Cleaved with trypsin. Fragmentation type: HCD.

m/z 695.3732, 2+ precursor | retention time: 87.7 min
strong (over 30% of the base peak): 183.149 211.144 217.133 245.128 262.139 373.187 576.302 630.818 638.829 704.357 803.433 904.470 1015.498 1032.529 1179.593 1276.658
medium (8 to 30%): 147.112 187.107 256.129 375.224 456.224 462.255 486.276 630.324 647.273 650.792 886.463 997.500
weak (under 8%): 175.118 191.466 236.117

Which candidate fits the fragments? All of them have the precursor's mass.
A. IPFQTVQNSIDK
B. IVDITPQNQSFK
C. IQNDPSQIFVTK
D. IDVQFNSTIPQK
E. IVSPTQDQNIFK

IPFQTVQNSIDK, listed as A.

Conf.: confident, 99%
Peak assignments: 147.112 = y1, 262.139 = y2, 375.224 = y3, 462.255 = y4, 576.302 = y5, 704.357 = y6, 803.433 = y7, 904.470 = y8, 1032.529 = y9, 1179.593 = y10, 1276.658 = y11, 638.829 = y11²⁺, 211.144 = b2, 486.276 = b4, 886.463 = y8-H2O, 1015.498 = y9-NH3, 630.324 = y11-NH3²⁺, 997.500 = b9-H2O, 183.149 = a2, 217.133 = internal-PF-CO, 245.128 = internal-PF, 373.187 = internal-PFQ